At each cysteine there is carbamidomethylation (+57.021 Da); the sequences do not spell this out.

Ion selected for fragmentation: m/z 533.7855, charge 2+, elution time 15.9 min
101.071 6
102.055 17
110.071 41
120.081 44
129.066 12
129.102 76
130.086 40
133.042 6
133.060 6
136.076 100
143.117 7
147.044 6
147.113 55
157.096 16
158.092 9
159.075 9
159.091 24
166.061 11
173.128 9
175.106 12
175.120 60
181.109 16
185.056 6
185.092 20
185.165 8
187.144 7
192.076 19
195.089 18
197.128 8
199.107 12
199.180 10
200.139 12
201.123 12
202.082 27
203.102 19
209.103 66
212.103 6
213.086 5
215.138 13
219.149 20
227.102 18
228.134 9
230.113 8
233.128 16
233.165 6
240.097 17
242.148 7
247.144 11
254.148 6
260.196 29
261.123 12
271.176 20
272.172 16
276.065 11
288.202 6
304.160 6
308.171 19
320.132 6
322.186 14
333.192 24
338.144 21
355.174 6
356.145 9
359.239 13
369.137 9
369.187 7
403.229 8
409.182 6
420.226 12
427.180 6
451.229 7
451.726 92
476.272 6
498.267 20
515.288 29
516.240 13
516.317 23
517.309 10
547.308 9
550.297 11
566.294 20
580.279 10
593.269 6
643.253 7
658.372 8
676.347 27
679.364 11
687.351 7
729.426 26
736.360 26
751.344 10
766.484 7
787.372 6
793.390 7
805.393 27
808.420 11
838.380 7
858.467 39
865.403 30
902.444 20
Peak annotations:
m/z 175.120: y1 +R
m/z 288.202: y2 +L
m/z 359.239: y3 +A
m/z 729.426: y7
m/z 858.467: y8 +E
m/z 498.267: y9^2 +H
m/z 209.103: b2 +AH
m/z 338.144: b3 +E
m/z 409.182: b4 +A
m/z 158.092: y1-NH3
m/z 271.176: y2-NH3
m/z 320.132: b3-H2O
m/z 181.109: a2
m/z 102.055: imm E
m/z 110.071: imm H
Best candidate: AHEAAIDALR, probability 99%
PTMs: none
Error: -0.2 ppm
Matched intensity: 21%
Cleavages seen: 7 of 9
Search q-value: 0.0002
Observed mass: 1065.556 Da
Order taken from the database: A5-D7

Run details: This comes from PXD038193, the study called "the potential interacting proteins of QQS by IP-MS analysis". Sample: Arabidopsis thaliana. Protease: trypsin. MS/MS on LTQ, fragmentation by HCD.